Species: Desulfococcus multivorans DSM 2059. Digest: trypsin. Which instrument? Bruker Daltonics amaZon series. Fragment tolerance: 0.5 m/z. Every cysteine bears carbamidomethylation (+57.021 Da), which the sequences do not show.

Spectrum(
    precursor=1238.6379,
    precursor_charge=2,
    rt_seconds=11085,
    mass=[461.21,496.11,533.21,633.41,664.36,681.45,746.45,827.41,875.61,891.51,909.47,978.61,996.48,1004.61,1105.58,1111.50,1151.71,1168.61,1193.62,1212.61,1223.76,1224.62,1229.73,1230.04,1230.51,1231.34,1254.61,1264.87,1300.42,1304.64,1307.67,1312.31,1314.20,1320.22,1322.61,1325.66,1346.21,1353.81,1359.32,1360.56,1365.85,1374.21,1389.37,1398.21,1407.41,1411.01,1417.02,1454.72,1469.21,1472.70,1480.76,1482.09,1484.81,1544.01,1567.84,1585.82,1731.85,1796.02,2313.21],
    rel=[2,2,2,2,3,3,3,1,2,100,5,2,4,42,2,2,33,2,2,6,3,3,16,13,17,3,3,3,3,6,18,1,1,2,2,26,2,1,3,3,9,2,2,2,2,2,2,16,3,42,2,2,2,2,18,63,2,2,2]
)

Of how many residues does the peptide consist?
Residue count: 22.

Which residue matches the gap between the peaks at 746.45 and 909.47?
The gap amounts to 163.02; the matching residue is tyrosine (Y) at residue mass 163.06.

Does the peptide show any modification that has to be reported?
No modifications to list.

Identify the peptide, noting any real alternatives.
  PAYETLAYSDTLFLPIQGTFTK | 0.99

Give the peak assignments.
y8 891.51
b14 1585.82
b13 1472.70
y9 1004.61
y10 1151.71
b12 1325.66
y14 1567.84
b12-H2O 1307.67
p-NH3(2+) 1230.51
p-H2O(2+) 1229.73
b13-H2O 1454.72
y12 1365.85
b11 1212.61
b8 909.47
b9 996.48
y6 681.45
y11 1264.87
b7 746.45
y6-NH3 664.36
b16 1796.02
b10 1111.50
b4 461.21
b21-NH3 2313.21

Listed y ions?
y6, y8, y9, y10, y11, y12 and y14.

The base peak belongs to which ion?
m/z 891.51 = y8; the last 8 residues (PIQGTFTK), charge 1+.

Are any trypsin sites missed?
It has none.